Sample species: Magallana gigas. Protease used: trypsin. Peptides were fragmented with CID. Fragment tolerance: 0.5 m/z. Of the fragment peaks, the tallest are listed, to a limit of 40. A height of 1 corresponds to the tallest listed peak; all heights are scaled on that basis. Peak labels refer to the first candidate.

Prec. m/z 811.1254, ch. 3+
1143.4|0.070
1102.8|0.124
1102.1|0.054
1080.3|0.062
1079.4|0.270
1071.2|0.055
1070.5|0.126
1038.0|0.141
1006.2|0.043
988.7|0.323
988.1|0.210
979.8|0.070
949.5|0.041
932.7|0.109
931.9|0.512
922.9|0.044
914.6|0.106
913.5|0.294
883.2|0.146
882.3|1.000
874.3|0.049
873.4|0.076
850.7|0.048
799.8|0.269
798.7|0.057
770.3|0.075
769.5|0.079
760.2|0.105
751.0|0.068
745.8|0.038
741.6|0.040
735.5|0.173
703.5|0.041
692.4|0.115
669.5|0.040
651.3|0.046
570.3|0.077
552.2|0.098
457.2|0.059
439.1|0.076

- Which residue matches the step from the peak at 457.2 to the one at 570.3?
  Gap: 113.1 | Match: leucine or isoleucine (L/I) | Residue mass: 113.1

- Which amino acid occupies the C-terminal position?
  Lysine, written K.

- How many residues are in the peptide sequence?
  Number of residues: 21.

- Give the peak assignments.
  703.5: y6; 913.5: y8; 769.5: y13 2+; 882.3: y15 2+; 931.9: y16 2+; 988.1: y17 2+; 1038.0: y18 2+; 692.4: y18 3+; 1102.1: y19 2+; 735.5: y19 3+; 457.2: b4; 570.3: b5; 669.5: b6; 760.2: b13 2+; 1079.4: b19 2+; 552.2: b5-H2O; 751.0: b13-H2O 2+; 799.8: b14-H2O 2+ or b14-NH3 2+; 1070.5: b19-NH3 2+ or b19-H2O 2+; 914.6: y8 isotope

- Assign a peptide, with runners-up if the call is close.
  {"EVEVIVPKPYLNHPLSVIEQK": 0.99}

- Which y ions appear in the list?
  y6, y8, y13, y15, y16, y17, y18 and y19.

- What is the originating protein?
  Uncharacterized protein (A0A8W8LZ96), residues 112 to 132; the same sequence is also encoded elsewhere (other genes: 2).

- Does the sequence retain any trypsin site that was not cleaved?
  Count: 0.